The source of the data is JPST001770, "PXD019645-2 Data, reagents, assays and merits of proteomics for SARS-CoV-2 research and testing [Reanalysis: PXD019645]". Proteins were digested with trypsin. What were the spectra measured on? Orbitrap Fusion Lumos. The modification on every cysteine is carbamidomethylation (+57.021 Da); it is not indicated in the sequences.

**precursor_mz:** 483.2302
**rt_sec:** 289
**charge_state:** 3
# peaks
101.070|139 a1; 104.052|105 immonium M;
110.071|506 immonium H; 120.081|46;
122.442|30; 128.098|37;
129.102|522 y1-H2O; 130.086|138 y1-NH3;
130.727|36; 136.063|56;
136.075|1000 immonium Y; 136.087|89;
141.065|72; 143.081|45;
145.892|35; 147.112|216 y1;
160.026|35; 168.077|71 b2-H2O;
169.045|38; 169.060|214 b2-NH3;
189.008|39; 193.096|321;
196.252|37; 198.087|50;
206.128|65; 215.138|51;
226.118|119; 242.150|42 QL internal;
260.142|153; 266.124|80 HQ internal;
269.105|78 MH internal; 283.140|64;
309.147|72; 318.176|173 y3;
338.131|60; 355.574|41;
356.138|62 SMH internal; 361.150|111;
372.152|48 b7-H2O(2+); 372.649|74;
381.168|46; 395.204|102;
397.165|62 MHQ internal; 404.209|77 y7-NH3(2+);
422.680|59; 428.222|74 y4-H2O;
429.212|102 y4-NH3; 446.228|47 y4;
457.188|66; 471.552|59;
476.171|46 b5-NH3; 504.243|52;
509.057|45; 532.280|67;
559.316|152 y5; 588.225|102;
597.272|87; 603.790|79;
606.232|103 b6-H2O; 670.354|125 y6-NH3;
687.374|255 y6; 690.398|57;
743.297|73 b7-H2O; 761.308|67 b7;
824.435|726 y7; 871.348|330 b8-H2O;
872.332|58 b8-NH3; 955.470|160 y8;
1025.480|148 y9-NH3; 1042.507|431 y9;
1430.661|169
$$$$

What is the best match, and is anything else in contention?
- QGGYSMHQLQGNK (very high)